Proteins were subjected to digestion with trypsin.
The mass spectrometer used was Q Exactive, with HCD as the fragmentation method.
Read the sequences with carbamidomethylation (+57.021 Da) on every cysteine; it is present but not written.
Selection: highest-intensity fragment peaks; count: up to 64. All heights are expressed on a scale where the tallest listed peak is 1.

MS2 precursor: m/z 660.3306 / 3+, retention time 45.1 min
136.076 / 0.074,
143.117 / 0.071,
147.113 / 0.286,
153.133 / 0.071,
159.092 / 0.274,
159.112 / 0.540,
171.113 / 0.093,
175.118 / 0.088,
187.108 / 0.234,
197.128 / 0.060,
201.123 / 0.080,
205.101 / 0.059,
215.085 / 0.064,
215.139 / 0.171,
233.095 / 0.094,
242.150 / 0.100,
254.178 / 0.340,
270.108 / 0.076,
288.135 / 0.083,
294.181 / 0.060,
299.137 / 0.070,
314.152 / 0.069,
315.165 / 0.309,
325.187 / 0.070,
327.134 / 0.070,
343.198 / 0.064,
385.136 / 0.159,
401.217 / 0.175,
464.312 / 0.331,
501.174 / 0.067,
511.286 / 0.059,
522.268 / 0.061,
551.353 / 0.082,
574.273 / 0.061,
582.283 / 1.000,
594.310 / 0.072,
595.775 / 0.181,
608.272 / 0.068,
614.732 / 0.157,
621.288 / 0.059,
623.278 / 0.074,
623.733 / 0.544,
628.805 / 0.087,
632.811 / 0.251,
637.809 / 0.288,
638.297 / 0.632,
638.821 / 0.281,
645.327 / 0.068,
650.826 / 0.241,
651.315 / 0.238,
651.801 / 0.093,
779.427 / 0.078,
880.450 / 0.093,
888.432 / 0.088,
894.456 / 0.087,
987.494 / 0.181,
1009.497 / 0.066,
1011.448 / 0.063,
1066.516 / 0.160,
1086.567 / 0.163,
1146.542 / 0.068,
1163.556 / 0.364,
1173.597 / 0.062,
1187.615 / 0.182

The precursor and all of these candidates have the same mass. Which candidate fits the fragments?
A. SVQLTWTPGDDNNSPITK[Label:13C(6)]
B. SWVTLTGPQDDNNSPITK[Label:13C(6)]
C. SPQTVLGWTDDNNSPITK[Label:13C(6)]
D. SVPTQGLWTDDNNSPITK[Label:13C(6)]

A, which is SVQLTWTPGDDNNSPITK[Label:13C(6)]. Compare the matched b and y ions: 13 for A, 7 for B, 7 for C and 8 for D.

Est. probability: 99%
Annotated peaks: 582.28: y11 2+, 159.11: a2, 1163.56: y11, 254.18: y2, 464.31: y4, 315.17: b3, 159.09: W immonium, 632.81: y12 2+, 187.11: b2, 401.22: internal-LTW, 215.14: internal-LT, 1066.52: y10, 385.14: internal-PGDD, 242.15: internal-QL, 888.43: y16-NH3 2+, 894.46: y8, 288.14: internal-TW, 551.35: y5, 779.43: y7, 270.11: internal-PGD, 153.13: y1, 325.19: internal-QLT-H2O, 1146.54: y11-NH3, 1009.50: y9, 343.20: internal-QLT, 197.13: internal-LT-H2O, 511.29: b5-H2O